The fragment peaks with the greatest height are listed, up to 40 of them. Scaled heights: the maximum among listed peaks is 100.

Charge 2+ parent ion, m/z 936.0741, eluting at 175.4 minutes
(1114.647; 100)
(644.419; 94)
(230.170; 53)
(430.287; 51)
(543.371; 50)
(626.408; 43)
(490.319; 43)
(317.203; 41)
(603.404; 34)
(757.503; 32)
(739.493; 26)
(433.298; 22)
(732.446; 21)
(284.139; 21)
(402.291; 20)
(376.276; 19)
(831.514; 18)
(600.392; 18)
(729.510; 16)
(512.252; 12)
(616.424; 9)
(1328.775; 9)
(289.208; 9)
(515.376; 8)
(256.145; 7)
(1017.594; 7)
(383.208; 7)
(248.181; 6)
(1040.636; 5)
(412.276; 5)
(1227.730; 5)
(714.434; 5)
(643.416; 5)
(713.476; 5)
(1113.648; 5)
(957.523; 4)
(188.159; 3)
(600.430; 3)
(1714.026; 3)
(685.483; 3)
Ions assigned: [(376.276, "y1+"), (433.298, "y2+"), (490.319, "y3+"), (603.404, "y4+"), (732.446, "y5+"), (831.514, "y6+"), (1017.594, "y7+"), (1114.647, "y8+"), (1227.730, "y9+"), (1328.775, "y10+"), (317.203, "b1+"), (430.287, "b2+"), (543.371, "b3+"), (644.419, "b4+"), (757.503, "b5+"), (1040.636, "b7+"), (714.434, "y5-H2O+"), (412.276, "b2-H2O+"), (626.408, "b4-H2O+"), (739.493, "b5-H2O+"), (289.208, "a1+"), (402.291, "a2+"), (515.376, "a3+"), (616.424, "a4+"), (729.510, "a5+"), (256.145, "internal-PW-CO"), (284.139, "internal-PW"), (383.208, "internal-PWV"), (512.252, "internal-PWVE"), (230.170, "whole tag")]
Top candidate: (+229.16)-SILTIPWVELGGK(+229.16)
Est. probability: 0.99
Formula: C83[13C]8H149N17[15N]2O22 | Calculated monoisotopic mass: 1870.1334 Da | Mass error: +0.2 ppm | Intensity explained: 94% | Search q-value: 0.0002 | Protein match: Oxysterol-binding protein-related protein 10 (OSBPL10, Q9BXB5) | Organism: Homo sapiens | Precursor neutral mass: 1870.134 Da | Order taken from the database: none

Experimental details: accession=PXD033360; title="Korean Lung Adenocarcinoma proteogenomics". In terms of species, the sample is from Homo sapiens. The sample: material: lung tissue; clinical group: never-smoker lung adenocarcinoma without EGFR or ALK alteration; extract: tryptic peptides, high-pH reversed-phase fraction, global proteome; fraction: 3. Enzymatic digestion was performed using trypsin. Peptides were fragmented with HCD and the spectra were recorded on Q Exactive.